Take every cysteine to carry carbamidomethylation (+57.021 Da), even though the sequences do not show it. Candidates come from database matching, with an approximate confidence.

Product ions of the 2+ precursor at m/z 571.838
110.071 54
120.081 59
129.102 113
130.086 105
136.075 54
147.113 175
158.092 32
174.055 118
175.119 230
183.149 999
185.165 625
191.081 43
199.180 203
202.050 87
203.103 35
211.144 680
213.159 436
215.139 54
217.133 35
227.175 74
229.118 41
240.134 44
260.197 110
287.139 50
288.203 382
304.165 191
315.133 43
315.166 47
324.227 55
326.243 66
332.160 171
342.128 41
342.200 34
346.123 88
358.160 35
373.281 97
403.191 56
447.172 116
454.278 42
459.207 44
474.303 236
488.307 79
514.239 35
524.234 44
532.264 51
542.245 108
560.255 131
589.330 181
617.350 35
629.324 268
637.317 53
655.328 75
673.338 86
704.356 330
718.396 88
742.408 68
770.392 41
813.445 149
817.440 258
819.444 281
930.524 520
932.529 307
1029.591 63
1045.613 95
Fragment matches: 147.113 = y1+, 260.197 = y2+, 373.281 = y3+, 488.307 = y4+, 617.350 = y5+, 718.396 = y6+, 819.444 = y7+, 932.529 = y8+, 1045.613 = y9+, 211.144 = b2+, 324.227 = b3+, 770.392 = b7+, 129.102 = y1-H2O+, 130.086 = y1-NH3+, 183.149 = a2+, 342.200 = internal DLL, 346.123 = internal TED, 358.160 = internal EDL, 447.172 = internal TTED, 459.207 = internal TEDL
Suggested sequence: PLITTEDLLK [99%]
Modified residues: none; Molecular formula: C52H91N11O17; Explained intensity: 37%; Backbone bonds with an ion: 9 of 9; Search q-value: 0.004; Measured neutral mass: 1141.661 Da; Residues the ladder does not order: none

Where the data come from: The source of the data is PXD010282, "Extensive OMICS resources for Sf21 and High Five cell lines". The study's record names Spodoptera frugiperda and Trichoplusia ni. Protease for the digest: trypsin. Multiply charged fragments may be listed at their singly charged m/z, since the data were charge-deconvoluted.